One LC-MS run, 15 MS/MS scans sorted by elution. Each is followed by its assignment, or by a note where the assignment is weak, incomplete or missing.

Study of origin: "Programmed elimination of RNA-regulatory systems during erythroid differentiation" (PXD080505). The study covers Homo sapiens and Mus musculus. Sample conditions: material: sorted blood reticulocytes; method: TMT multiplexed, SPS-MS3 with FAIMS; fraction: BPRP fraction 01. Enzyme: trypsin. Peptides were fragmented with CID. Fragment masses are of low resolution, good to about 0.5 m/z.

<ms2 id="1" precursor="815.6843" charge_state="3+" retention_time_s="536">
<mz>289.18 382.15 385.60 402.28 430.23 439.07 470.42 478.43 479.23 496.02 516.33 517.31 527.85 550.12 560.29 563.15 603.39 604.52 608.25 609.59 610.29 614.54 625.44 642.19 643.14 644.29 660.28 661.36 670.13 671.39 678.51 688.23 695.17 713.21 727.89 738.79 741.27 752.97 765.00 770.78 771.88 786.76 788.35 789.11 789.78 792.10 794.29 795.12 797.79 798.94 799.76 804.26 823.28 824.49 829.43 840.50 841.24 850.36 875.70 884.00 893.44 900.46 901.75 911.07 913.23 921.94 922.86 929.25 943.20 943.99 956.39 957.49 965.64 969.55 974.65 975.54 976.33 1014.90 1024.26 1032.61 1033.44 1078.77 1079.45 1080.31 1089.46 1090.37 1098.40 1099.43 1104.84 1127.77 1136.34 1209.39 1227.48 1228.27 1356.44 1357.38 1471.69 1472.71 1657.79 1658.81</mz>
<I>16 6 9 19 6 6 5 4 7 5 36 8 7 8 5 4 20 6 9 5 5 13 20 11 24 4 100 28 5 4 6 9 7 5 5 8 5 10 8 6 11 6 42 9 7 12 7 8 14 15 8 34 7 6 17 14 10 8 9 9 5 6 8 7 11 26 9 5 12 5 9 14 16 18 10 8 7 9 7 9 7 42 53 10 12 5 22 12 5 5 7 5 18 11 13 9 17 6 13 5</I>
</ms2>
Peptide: NGPLNESQEEEEDGEQGSNLNR - 0.99
Interpreted peaks:
* 289.18 = y2
* 382.15 = b4
* 402.28 = y3
* 479.23 = b5-NH3
* 516.33 = y4
* 517.31 = y4 isotope
* 603.39 = y5
* 604.52 = y5 isotope
* 608.25 = b6-NH3
* 614.54 = b11++
* 625.44 = b6
* 660.28 = y6
* 661.36 = y6 isotope
* 738.79 = y13++
* 765.00 = b14++
* 788.35 = y7
* 829.43 = b15++
* 840.50 = b8
* 893.44 = b16++
* 900.46 = y8-NH3
* 911.07 = y16++
* 921.94 = b17++
* 956.39 = y9-H2O or b18-H2O++
* 957.49 = y9-NH3
* 965.64 = b18++
* 969.55 = b9
* 974.65 = y9
* 1032.61 = y18++
* 1078.77 = b20++
* 1089.46 = y10
* 1090.37 = y10 isotope
* 1098.40 = b10
* 1099.43 = b10 isotope
* 1227.48 = b11
* 1356.44 = b12
* 1357.38 = b12 isotope
* 1471.69 = b13
* 1472.71 = b13 isotope
* 1657.79 = b15
* 1658.81 = b15 isotope

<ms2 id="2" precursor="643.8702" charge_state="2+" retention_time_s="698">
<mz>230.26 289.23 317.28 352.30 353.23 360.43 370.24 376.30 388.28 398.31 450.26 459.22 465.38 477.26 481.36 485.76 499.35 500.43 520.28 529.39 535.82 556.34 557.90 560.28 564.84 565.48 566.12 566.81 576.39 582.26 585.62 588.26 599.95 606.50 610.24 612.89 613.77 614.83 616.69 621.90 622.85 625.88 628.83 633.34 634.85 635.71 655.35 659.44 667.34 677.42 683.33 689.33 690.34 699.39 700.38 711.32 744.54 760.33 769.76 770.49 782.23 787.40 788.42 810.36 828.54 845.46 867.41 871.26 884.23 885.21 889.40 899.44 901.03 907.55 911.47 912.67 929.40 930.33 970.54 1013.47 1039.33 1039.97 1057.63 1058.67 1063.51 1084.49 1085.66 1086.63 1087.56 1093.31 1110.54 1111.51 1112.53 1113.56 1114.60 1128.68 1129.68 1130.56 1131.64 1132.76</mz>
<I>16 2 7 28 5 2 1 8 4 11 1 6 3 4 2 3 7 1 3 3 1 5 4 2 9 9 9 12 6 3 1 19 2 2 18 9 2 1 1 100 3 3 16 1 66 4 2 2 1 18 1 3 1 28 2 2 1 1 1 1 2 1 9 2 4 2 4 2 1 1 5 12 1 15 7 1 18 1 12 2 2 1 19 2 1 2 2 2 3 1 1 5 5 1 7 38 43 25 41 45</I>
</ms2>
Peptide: (tmt)-SAAETVTK(tmt) with a sodium ion in place of a proton (+21.982 Da); the site is not settled - 0.90
Interpreted peaks:
* 289.23 = a1
* 317.28 = b1
* 376.30 = y1
* 388.28 = b2
* 477.26 = y2
* 485.76 = y7++
* 576.39 = y3
* 582.26 = a4
* 610.24 = b4
* 634.85 = p-H2O++
* 659.44 = y4-H2O
* 677.42 = y4
* 711.32 = b5
* 828.54 = y5
* 899.44 = y6
* 911.47 = b7
* 912.67 = b7 isotope
* 970.54 = y7

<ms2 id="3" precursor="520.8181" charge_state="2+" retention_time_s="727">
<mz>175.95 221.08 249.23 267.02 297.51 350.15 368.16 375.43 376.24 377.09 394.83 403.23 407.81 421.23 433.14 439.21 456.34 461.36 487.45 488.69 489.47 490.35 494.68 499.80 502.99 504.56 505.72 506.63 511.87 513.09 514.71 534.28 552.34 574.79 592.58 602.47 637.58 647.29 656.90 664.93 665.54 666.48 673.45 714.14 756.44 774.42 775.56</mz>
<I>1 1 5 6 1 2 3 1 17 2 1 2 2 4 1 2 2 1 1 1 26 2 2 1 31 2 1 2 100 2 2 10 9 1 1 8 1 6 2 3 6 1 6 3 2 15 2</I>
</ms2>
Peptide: EHTALLK(tmt) - 0.99
Interpreted peaks:
* 249.23 = b2-H2O
* 267.02 = b2
* 368.16 = b3
* 376.24 = y1
* 377.09 = y1 isotope
* 421.23 = b4-H2O
* 489.47 = y2
* 490.35 = y2 isotope
* 511.87 = p-H2O++
* 534.28 = b5-H2O
* 552.34 = b5
* 602.47 = y3
* 647.29 = b6-H2O
* 665.54 = b6
* 666.48 = b6 isotope
* 673.45 = y4
* 774.42 = y5
* 775.56 = y5 isotope

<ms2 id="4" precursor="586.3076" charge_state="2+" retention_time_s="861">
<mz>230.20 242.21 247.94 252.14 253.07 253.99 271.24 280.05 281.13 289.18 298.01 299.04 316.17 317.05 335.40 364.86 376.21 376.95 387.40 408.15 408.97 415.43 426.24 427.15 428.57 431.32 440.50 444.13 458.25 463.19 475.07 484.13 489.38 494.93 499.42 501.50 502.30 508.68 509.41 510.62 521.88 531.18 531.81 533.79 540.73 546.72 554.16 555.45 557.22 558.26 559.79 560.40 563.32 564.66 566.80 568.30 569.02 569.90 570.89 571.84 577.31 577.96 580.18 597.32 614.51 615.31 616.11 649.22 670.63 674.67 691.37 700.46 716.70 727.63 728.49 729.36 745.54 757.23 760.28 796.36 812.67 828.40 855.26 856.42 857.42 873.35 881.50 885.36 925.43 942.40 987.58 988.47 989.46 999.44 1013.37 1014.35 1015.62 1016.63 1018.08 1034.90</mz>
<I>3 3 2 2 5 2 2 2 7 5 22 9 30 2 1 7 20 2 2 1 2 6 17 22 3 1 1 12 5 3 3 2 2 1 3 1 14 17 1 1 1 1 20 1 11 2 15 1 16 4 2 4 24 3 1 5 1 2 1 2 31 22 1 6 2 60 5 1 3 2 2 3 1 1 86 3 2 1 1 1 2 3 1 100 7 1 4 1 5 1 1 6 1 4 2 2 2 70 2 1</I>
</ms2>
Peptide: (tmt)-GGASIIQC(cam)H - 0.99
Interpreted peaks:
* 298.01 = y2-H2O
* 316.17 = y2 or a2
* 426.24 = y3-H2O
* 427.15 = y3-NH3
* 444.13 = y3
* 502.30 = b4
* 557.22 = y4
* 558.26 = y4 isotope
* 577.31 = p-H2O++
* 597.32 = b5-H2O
* 615.31 = b5
* 616.11 = b5 isotope
* 700.46 = a6
* 728.49 = b6
* 729.36 = b6 isotope
* 828.40 = y7
* 856.42 = b7
* 857.42 = b7 isotope
* 999.44 = b8-NH3
* 1016.63 = b8

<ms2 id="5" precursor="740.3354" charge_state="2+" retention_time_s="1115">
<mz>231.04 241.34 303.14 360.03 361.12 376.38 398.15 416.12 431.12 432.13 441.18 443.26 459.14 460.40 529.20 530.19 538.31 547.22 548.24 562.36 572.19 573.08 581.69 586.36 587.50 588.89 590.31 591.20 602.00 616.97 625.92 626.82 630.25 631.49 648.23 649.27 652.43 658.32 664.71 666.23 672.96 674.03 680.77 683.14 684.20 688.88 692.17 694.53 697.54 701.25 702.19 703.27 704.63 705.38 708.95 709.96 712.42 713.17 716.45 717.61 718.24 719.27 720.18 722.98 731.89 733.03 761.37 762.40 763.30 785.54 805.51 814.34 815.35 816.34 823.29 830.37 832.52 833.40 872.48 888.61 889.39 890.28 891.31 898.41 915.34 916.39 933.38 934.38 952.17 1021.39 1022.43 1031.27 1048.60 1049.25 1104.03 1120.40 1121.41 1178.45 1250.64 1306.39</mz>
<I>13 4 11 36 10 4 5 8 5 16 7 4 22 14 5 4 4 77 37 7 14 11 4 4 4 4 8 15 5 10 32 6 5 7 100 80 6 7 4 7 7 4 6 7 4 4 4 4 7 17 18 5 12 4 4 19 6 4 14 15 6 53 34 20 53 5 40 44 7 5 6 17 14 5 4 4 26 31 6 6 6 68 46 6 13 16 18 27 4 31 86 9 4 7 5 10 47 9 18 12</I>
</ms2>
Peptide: TEEVMELTDEQR - 0.99
Interpreted peaks:
* 231.04 = b2
* 303.14 = y2
* 360.03 = b3
* 361.12 = b3 isotope
* 431.12 = a4
* 432.13 = y3
* 441.18 = b4-H2O
* 459.14 = b4
* 529.20 = y4-H2O
* 547.22 = y4
* 548.24 = y4 isotope
* 572.19 = b5-H2O
* 590.31 = b5
* 630.25 = y5-H2O
* 648.23 = y5
* 701.25 = b6-H2O
* 719.27 = b6
* 761.37 = y6
* 814.34 = b7-H2O
* 890.28 = y7
* 891.31 = y7 isotope
* 915.34 = b8-H2O
* 933.38 = b8
* 1021.39 = y8
* 1120.40 = y9

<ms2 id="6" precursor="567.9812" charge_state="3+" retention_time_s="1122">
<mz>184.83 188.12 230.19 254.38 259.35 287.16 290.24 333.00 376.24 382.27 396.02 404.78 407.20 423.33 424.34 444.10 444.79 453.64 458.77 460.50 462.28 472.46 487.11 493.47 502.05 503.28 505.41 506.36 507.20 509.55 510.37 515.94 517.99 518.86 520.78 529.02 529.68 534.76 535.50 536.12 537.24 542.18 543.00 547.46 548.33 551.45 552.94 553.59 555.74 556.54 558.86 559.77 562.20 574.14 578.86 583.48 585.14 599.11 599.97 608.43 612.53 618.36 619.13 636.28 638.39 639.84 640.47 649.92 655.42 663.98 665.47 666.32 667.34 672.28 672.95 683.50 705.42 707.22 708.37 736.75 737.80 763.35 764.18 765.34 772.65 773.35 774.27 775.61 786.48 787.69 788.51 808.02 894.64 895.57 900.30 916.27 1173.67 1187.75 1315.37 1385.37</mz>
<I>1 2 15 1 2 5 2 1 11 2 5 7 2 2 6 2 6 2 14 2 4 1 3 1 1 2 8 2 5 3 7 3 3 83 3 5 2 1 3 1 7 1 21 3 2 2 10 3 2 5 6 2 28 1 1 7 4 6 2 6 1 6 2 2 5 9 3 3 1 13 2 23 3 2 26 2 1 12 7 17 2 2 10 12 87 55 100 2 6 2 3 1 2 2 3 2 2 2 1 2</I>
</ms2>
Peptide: (tmt)-GHLENNPALEK(tmt) + a sodium ion in place of a proton (+21.982 Da) (site open) - 0.90
Interpreted peaks:
* 287.16 = b1
* 376.24 = y1
* 424.34 = b2
* 458.77 = b6++
* 505.41 = y2
* 506.36 = y2 isotope
* 507.20 = b7++
* 537.24 = b3
* 543.00 = b8++
* 562.20 = p-H2O+++
* 583.48 = y8++
* 618.36 = y3
* 639.84 = y9++
* 663.98 = b10++
* 786.48 = y5

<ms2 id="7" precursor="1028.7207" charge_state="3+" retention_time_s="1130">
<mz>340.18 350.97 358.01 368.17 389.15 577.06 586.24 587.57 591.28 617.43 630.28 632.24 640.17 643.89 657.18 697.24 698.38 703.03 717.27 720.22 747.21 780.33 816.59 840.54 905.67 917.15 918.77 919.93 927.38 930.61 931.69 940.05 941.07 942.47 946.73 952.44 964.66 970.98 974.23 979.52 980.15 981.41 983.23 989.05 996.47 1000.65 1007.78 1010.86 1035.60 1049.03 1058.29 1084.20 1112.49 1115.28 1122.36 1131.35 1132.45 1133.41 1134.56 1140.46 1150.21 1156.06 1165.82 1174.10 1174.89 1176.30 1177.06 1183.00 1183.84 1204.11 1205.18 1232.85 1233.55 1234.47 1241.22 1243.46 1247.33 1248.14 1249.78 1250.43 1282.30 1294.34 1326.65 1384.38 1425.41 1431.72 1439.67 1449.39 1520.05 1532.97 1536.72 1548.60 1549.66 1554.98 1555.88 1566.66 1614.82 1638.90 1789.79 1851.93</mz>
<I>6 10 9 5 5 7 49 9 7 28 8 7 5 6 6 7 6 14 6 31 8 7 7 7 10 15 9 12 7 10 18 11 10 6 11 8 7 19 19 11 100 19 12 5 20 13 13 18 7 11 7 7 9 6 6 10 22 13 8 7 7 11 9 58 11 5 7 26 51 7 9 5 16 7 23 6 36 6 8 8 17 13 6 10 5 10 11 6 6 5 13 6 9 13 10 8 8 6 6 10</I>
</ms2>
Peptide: ENSMEEPEEMDSQDAETTNTTEPMDHS - 0.99
Interpreted peaks:
* 340.18 = y3-H2O
* 358.01 = y3 or y6++
* 586.24 = y5
* 591.28 = b5
* 617.43 = y11++
* 697.24 = y6-H2O
* 717.27 = y13++
* 720.22 = b6
* 940.05 = y17++
* 996.47 = y18-H2O++
* 1058.29 = b9-NH3
* 1132.45 = y10
* 1133.41 = y10 isotope
* 1174.10 = y21-H2O++
* 1183.00 = y21++
* 1233.55 = y11
* 1234.47 = y11 isotope
* 1241.22 = b22-H2O++
* 1247.33 = y22++
* 1250.43 = b22++
* 1548.60 = y14

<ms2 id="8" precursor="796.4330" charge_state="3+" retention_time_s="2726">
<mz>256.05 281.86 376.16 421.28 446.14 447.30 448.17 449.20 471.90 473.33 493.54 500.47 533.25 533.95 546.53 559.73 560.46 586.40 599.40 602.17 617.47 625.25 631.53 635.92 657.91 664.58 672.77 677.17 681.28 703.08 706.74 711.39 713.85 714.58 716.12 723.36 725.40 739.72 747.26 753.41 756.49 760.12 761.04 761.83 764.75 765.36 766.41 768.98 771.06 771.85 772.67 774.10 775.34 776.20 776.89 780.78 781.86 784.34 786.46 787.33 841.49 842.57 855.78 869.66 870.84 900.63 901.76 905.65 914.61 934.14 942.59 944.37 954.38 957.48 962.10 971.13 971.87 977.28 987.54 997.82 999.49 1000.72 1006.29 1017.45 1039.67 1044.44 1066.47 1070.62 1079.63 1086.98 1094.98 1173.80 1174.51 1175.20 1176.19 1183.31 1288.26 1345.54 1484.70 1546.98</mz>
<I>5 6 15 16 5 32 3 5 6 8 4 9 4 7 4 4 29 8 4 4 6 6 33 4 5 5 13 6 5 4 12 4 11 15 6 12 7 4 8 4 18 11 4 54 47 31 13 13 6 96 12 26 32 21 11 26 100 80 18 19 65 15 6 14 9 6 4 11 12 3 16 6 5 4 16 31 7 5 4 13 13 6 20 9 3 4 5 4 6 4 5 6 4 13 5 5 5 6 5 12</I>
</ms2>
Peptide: (tmt)-N(deam)GASPNEVSSNGTTPLAIAK(tmt) - 0.95
Interpreted peaks:
* 376.16 = y1
* 421.28 = y6++
* 447.30 = y2
* 448.17 = y2 isotope
* 471.90 = y7++
* 473.33 = b3
* 500.47 = b8++
* 560.46 = y3
* 631.53 = y4
* 672.77 = b12++
* 714.58 = b13-H2O++
* 723.36 = b13++
* 753.41 = b6-H2O
* 764.75 = b14-H2O++
* 774.10 = b14++
* 841.49 = y6
* 842.57 = y6 isotope
* 900.63 = b7
* 901.76 = b7 isotope
* 905.65 = b17-H2O++ or y16-H2O++
* 914.61 = y16++ or b17++
* 942.59 = y7
* 962.10 = b18-H2O++
* 971.13 = b18++
* 997.82 = b19-H2O++
* 999.49 = b8
* 1546.98 = b14

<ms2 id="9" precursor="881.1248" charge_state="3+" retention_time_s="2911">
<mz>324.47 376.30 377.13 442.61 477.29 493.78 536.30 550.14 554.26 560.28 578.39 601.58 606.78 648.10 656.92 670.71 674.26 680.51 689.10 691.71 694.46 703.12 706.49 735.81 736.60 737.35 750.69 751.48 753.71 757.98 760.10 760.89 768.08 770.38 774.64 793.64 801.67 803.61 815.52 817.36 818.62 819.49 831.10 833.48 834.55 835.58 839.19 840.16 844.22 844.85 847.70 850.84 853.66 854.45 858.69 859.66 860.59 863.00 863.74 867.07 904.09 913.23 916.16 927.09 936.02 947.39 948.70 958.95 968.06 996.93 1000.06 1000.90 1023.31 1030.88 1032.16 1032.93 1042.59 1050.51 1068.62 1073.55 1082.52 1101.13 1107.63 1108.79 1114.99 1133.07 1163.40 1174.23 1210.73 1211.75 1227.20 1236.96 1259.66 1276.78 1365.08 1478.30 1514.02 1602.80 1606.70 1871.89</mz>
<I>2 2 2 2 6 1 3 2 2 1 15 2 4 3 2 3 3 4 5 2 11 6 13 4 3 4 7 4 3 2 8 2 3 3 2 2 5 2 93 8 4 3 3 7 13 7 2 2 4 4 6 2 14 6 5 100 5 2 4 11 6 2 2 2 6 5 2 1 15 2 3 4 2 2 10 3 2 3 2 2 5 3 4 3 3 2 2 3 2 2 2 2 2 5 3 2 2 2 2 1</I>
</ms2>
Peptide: (tmt)-M(ox)RDC(cam)ELLLQEC(cam)IQQTTK(tmt) picked at isotope +1 - 0.99
Interpreted peaks:
* 477.29 = y2
* 578.39 = y3
* 703.12 = b9++
* 706.49 = y4
* 834.55 = y5
* 835.58 = y5 isotope
* 904.09 = b12++
* 968.06 = b13++
* 1032.16 = b14++
* 1050.51 = b6
* 1082.52 = b15++
* 1107.63 = y7
* 1108.79 = y7 isotope
* 1259.66 = b8-NH3
* 1276.78 = b8

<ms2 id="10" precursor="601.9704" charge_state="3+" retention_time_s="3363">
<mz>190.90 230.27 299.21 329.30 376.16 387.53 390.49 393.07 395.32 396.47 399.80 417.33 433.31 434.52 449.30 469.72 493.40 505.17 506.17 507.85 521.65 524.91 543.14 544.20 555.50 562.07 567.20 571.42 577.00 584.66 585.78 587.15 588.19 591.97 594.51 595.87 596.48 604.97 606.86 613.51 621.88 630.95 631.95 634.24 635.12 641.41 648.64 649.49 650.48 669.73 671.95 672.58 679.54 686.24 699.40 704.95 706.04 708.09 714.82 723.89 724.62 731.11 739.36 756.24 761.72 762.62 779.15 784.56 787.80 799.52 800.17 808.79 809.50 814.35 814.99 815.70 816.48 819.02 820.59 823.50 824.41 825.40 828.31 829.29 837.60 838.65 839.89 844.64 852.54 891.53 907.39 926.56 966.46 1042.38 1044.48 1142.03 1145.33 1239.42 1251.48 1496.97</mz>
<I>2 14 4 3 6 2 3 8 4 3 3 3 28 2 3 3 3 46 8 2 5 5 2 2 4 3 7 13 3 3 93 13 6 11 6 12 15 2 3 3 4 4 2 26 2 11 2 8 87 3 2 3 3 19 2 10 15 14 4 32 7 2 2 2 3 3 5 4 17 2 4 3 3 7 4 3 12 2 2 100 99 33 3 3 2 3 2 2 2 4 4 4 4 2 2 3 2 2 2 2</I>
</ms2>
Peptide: (tmt)-C(cam)DEWSIISEGK(tmt) and a sodium ion in place of a proton (+21.982 Da), position not fixed by the fragments - 0.90
Interpreted peaks:
* 376.16 = y1
* 433.31 = y2
* 449.30 = y6++
* 505.17 = b2
* 506.17 = b2 isotope
* 585.78 = y8++
* 595.87 = p-H2O+++
* 634.24 = b3
* 635.12 = b3 isotope
* 641.41 = y9-H2O++
* 650.48 = y9++
* 686.24 = b9++
* 706.04 = b10-H2O++
* 708.09 = y10++
* 714.82 = b10++
* 784.56 = y5
* 907.39 = b5

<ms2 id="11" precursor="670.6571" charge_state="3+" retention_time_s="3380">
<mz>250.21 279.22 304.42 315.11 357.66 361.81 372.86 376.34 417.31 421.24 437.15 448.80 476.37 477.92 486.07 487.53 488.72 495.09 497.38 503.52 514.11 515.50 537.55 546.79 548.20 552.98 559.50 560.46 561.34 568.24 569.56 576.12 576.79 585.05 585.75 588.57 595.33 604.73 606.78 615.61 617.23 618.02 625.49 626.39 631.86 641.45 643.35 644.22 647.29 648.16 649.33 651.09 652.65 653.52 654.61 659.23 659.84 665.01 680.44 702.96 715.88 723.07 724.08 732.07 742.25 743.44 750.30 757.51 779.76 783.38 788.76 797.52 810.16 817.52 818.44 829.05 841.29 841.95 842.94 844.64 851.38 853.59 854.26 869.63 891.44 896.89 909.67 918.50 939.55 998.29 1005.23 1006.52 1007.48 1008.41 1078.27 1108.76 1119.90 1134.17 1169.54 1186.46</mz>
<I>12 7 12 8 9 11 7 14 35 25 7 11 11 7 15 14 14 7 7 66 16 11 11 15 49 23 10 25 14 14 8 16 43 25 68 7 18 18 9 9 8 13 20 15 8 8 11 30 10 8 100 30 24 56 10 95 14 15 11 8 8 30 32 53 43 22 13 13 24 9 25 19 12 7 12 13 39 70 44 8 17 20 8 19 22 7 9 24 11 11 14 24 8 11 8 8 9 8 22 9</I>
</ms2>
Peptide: MHGGVLFVYDNQTMLER - 0.99
Interpreted peaks:
* 417.31 = y3
* 421.24 = b8++
* 503.52 = y8++
* 548.20 = y4
* 560.46 = b10++
* 585.75 = y9++
* 595.33 = b6
* 617.23 = b11++
* 649.33 = y5
* 732.07 = b13++
* 742.25 = b7
* 743.44 = b7 isotope
* 797.52 = b14++
* 841.29 = b8
* 891.44 = y7
* 918.50 = b16++
* 1006.52 = y8
* 1007.48 = y8 isotope
* 1169.54 = y9

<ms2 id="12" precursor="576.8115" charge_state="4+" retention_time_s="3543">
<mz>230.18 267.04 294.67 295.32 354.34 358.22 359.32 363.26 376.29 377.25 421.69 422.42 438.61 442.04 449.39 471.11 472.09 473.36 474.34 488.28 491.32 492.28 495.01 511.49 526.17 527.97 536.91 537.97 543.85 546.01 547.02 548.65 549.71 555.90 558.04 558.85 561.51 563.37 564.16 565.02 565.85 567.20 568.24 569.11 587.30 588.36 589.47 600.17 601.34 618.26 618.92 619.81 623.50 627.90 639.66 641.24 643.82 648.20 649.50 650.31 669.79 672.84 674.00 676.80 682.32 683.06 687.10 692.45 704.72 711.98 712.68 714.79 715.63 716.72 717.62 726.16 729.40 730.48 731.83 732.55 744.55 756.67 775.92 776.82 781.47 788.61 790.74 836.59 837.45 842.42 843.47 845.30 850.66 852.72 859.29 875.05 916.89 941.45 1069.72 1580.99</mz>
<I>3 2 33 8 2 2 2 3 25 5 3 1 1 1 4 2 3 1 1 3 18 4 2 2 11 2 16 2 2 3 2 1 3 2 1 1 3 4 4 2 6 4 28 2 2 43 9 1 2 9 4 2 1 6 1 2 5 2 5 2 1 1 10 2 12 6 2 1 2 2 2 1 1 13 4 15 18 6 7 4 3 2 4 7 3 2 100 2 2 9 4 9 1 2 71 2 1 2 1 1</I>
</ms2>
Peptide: (tmt)-ELQELVQYPVEHPDK(tmt) with a sodium ion in place of a proton (+21.982 Da); the site is not settled - 0.90
Interpreted peaks:
* 294.67 = y3++
* 363.26 = y4++
* 376.29 = y1
* 377.25 = y1 isotope
* 491.32 = y2
* 492.28 = y2 isotope
* 526.17 = y11+++ or b7-H2O++
* 536.91 = y7++
* 588.36 = y3
* 589.47 = y3 isotope
* 618.26 = y8++
* 682.32 = y9++
* 729.40 = b4
* 730.48 = b4 isotope
* 731.83 = y10++
* 781.47 = b11-H2O++
* 790.74 = b11++
* 842.42 = b5
* 843.47 = b5 isotope
* 859.29 = b12++

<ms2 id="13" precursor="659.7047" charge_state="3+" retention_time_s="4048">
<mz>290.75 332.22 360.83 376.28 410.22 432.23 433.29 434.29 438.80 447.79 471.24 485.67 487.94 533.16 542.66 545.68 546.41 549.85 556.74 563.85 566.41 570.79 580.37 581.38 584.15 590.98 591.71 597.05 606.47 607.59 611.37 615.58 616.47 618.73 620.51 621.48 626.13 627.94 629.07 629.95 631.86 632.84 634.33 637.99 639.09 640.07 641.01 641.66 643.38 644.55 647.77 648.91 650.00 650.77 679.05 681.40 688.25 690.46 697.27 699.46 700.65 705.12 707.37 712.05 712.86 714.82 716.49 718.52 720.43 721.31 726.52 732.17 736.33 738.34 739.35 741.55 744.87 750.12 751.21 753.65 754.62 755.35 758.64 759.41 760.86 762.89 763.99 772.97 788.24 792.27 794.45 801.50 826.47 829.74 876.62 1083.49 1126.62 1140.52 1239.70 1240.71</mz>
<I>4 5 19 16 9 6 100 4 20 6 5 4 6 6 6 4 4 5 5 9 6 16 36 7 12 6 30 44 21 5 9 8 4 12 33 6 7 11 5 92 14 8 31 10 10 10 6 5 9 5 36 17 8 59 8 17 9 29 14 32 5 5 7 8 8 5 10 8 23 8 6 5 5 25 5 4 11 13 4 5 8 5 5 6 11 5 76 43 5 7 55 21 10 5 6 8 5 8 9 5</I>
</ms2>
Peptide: IGHYILGDTLGVGTFGK(tmt) - 0.99
Interpreted peaks:
* 376.28 = y1
* 433.29 = y2
* 434.29 = y2 isotope
* 447.79 = y7++
* 471.24 = b4
* 570.79 = b11++
* 580.37 = y3
* 581.38 = y3 isotope
* 611.37 = b12-H2O++
* 620.51 = b12++
* 631.86 = y11-H2O++
* 681.40 = y4
* 690.46 = b14-H2O++
* 697.27 = y12++ or b6
* 699.46 = b14++
* 720.43 = y5-H2O
* 721.31 = y5-H2O isotope
* 738.34 = y5
* 739.35 = y5 isotope
* 763.99 = b15-H2O++
* 772.97 = b15++
* 801.50 = b16++
* 826.47 = y14-H2O++
* 1083.49 = b10
* 1140.52 = b11
* 1239.70 = b12
* 1240.71 = b12 isotope

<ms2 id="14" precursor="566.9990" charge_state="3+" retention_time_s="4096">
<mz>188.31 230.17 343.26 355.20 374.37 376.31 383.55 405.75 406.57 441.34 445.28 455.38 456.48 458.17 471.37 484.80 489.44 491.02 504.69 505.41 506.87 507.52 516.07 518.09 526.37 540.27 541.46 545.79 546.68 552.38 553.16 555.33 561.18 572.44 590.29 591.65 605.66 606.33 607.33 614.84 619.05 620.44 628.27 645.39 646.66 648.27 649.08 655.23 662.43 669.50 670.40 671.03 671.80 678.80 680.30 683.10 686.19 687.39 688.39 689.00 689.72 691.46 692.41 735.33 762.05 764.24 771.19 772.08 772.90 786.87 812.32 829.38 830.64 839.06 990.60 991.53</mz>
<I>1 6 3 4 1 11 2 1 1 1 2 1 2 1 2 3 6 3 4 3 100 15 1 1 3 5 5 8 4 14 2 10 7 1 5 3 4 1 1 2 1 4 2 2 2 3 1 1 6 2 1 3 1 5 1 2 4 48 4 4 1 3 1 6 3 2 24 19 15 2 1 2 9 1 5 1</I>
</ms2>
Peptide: no peptide assigned

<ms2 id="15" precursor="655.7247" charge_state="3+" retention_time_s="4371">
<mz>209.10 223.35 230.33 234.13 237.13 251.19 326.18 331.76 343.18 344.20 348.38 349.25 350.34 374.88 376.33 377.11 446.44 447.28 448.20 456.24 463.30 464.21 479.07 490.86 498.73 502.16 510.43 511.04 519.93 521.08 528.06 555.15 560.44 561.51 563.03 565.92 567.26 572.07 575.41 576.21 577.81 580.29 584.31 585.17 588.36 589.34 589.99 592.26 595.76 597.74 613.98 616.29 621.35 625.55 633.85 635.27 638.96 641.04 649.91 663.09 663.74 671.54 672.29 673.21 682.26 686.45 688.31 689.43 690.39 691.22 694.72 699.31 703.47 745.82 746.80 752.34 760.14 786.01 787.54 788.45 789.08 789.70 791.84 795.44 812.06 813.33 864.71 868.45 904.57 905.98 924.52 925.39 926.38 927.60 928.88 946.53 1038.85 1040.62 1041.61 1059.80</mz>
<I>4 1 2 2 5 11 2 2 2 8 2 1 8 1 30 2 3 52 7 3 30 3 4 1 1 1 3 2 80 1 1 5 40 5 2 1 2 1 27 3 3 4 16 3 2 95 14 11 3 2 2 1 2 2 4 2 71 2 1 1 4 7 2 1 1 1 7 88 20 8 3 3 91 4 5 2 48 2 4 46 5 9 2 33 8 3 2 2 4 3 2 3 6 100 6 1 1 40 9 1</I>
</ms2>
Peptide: (tmt)-ILQPMDIHVELAK(tmt) - 0.99
Interpreted peaks:
* 343.18 = b1
* 376.33 = y1
* 447.28 = y2
* 448.20 = y2 isotope
* 463.30 = y6++
* 519.93 = y7++
* 560.44 = y3
* 561.51 = y3 isotope
* 584.31 = b3
* 585.17 = b3 isotope
* 589.34 = b8++
* 638.96 = b9++
* 689.43 = y4
* 690.39 = y4 isotope
* 703.47 = b10++
* 760.14 = b11++
* 788.45 = y5
* 795.44 = b12++
* 812.06 = y12++
* 927.60 = b6
* 1040.62 = b7
* 1041.61 = b7 isotope